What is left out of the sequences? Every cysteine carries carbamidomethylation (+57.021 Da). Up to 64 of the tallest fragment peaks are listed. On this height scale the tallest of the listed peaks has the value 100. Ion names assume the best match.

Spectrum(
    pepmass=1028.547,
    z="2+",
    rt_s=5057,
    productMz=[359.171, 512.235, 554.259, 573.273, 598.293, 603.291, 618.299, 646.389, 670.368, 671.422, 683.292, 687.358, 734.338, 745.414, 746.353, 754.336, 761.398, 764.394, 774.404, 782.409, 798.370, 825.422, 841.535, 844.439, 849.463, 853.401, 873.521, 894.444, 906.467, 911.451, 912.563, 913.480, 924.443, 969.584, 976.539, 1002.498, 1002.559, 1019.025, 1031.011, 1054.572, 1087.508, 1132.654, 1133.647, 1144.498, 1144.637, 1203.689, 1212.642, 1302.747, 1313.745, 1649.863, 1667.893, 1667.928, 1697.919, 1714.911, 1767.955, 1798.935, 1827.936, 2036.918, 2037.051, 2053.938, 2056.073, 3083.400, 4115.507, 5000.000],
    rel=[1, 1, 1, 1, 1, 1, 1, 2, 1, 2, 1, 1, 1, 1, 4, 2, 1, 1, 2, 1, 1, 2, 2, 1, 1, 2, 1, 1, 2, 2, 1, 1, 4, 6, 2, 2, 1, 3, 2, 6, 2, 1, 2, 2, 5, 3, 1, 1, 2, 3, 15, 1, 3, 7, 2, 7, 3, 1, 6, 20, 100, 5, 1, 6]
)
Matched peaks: 671.422 y6; 841.535 y8; 912.563 y9; 969.584 y10; 1132.654 y11; 1203.689 y12; 1302.747 y13; 1714.911 y17; 554.259 b5; 683.292 b6; 754.336 b7; 853.401 b8; 924.443 b9; 1087.508 b10; 906.467 y18-NH3++; 2056.073 precursor
What it could be:
* NINPDEAVAYGAAVQAAILR: almost certain, 99%
Modified residues: none | Formula: C90H146N26O29 | Residues the ladder does not order: N1-N3, P4-D5, A13-V14, Q15-R20

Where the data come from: The biological material was derived from Adineta vaga. Sample conditions: material: whole animal soluble protein extract. The peptides result from digestion with trypsin. Instrument = timsTOF Pro.